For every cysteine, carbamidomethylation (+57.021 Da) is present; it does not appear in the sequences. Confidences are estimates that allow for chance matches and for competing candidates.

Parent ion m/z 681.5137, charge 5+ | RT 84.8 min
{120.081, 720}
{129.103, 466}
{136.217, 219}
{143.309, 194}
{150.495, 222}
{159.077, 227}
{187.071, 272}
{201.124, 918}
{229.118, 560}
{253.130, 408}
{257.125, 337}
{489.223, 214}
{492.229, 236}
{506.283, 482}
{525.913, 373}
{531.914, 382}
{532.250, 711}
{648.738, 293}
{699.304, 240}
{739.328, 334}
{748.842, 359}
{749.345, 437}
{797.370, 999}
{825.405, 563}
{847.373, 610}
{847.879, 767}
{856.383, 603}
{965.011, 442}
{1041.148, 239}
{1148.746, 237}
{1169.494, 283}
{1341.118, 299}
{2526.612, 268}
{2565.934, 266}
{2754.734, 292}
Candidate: DLSNINKCRSCEFSVPEDDQLAAHFNVHT (fairly high)
Modifications: only the fixed ones
Elemental formula: C143H219N43O50S2
Error: -1.1 ppm
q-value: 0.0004
Protein match: Zinc finger protein 91-like isoform X1 (LOC113500940, A0A7E5WAF0)
Location: 1202-1230
Neutral mass: 3402.532 Da
Peak assignments:
797.37,y14++
201.12,a2
847.88,b14-NH3++
120.08,immonium F
532.25,y14+++ iso1
847.37,b14-H2O++
856.38,b14++
825.41,y7
229.12,b2
749.35,y13++ iso1
531.91,y14+++
748.84,y13++
257.13,y2
739.33,b12++

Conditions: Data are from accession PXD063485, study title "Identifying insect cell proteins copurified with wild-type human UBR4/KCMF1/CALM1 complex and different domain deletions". Sample source (organism): Trichoplusia ni. Sample details: strain: High Five cells; material: purified recombinant human UBR4/KCMF1/CALM1 complex with copurified insect proteins; extract: HisTrap affinity and size-exclusion purification. Proteolytic enzyme: Asp-N. Fragment spectra were generated by HCD and measured on Orbitrap Exploris 480.